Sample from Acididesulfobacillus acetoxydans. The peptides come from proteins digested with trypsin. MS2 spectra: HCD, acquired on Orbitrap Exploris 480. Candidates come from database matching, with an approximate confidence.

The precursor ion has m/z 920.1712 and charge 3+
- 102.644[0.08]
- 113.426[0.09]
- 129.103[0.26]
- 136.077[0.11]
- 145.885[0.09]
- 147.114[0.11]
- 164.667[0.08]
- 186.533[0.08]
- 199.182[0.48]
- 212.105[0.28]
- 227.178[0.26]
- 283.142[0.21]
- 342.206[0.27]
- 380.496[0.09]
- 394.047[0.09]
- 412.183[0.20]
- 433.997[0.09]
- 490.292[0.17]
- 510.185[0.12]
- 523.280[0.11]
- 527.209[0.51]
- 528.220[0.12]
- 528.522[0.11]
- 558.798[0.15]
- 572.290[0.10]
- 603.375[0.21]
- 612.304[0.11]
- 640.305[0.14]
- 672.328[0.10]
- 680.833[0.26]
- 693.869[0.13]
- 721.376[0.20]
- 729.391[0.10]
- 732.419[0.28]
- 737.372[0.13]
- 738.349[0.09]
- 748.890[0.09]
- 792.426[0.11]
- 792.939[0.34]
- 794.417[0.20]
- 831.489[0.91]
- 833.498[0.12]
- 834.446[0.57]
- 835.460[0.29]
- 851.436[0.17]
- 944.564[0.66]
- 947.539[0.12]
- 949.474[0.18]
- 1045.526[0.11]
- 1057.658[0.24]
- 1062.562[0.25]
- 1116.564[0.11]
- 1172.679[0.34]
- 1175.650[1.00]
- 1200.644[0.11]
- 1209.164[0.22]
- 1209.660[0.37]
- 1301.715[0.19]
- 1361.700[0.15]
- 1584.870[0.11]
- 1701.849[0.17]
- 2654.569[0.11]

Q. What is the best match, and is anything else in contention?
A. LLDPPLHEFLPNAEDLIVEITELK (0.99)

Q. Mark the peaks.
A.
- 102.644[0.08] unknown
- 113.426[0.09] unknown
- 129.103[0.26] y1-H2O
- 136.077[0.11] unknown
- 145.885[0.09] unknown
- 147.114[0.11] y1
- 164.667[0.08] unknown
- 186.533[0.08] unknown
- 199.182[0.48] a2
- 212.105[0.28] internal PN
- 227.178[0.26] b2
- 283.142[0.21] internal PNA
- 342.206[0.27] b3
- 380.496[0.09] unknown
- 394.047[0.09] unknown
- 412.183[0.20] internal PNAE
- 433.997[0.09] unknown
- 490.292[0.17] y4
- 510.185[0.12] unknown
- 523.280[0.11] unknown
- 527.209[0.51] internal PNAED
- 528.220[0.12] unknown
- 528.522[0.11] unknown
- 558.798[0.15] unknown
- 572.290[0.10] unknown
- 603.375[0.21] y5
- 612.304[0.11] unknown
- 640.305[0.14] unknown
- 672.328[0.10] unknown
- 680.833[0.26] unknown
- 693.869[0.13] b12 2+
- 721.376[0.20] internal PPLHEF
- 729.391[0.10] b13 2+
- 732.419[0.28] y6
- 737.372[0.13] unknown
- 738.349[0.09] unknown
- 748.890[0.09] unknown
- 792.426[0.11] y14 2+
- 792.939[0.34] unknown
- 794.417[0.20] unknown
- 831.489[0.91] y7
- 833.498[0.12] unknown
- 834.446[0.57] unknown
- 835.460[0.29] unknown
- 851.436[0.17] b15 2+
- 944.564[0.66] y8
- 947.539[0.12] unknown
- 949.474[0.18] unknown
- 1045.526[0.11] unknown
- 1057.658[0.24] y9
- 1062.562[0.25] b9
- 1116.564[0.11] unknown
- 1172.679[0.34] y10
- 1175.650[1.00] b10
- 1200.644[0.11] y21-NH3 2+
- 1209.164[0.22] y21 2+
- 1209.660[0.37] y21 2+ M+1
- 1301.715[0.19] y11
- 1361.700[0.15] unknown
- 1584.870[0.11] unknown
- 1701.849[0.17] b15
- 2654.569[0.11] unknown

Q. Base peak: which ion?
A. m/z 1175.650, ion b10, the first 10 residues (LLDPPLHEFL), charge 1+.

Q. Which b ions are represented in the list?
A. b2, b3, b9, b10, b12, b13 and b15.